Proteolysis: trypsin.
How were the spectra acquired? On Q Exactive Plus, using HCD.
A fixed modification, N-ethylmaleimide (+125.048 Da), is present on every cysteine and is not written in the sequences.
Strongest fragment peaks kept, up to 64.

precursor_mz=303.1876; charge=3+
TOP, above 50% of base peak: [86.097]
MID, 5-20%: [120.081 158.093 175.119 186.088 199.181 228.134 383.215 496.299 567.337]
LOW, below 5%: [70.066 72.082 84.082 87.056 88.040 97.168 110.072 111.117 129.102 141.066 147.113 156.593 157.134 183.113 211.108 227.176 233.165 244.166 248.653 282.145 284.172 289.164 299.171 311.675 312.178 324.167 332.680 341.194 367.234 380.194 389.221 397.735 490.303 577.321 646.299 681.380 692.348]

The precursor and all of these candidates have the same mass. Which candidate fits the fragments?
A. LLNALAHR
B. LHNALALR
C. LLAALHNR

A, peptide LLNALAHR. b and y ions with a match: 12 for A, 2 for B and 6 for C.

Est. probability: 0.99
What each peak is: 86.10 imm L/I; 87.06 imm N; 110.07 imm H; 156.59 y2++; 158.09 y1-NH3; 175.12 y1; 186.09 int. NA; 199.18 a2; 227.18 b2; 228.13 int. LN; 248.65 y4++; 284.17 y5++; 299.17 int. LNA; 312.18 y2; 332.68 y6-NH3++; 341.19 y6++; 383.22 y3; 389.22 y7-NH3++; 397.74 y7++; 496.30 y4; 567.34 y5; 681.38 y6